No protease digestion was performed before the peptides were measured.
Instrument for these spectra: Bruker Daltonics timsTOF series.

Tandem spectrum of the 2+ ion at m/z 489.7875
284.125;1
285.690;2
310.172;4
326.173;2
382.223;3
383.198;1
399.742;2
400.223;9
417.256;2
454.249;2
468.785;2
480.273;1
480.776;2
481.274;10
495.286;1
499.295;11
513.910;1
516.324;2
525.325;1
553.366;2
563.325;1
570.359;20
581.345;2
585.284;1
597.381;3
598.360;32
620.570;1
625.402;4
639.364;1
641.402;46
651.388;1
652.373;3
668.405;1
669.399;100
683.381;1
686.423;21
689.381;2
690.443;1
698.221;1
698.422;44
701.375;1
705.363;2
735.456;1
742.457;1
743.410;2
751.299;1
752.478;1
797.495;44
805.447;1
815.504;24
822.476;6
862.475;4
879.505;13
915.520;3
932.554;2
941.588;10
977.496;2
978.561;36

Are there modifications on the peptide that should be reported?
None to report.

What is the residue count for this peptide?
9 residues long.

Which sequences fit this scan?
VGSRVVAKY - high

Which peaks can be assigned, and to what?
310.172 y2
382.223 b4-H2O
383.198 b4-NH3
400.223 b4
480.273 y4
480.776 parent-H2O^2
481.274 parent-NH3^2
499.295 b5
570.359 a6
581.345 b6-NH3
598.360 b6
641.402 a7
651.388 b7-H2O
652.373 b7-NH3
669.399 b7
735.456 y6
797.495 b8
805.447 y7-NH3
822.476 y7
862.475 y8-NH3
879.505 y8
978.561 parent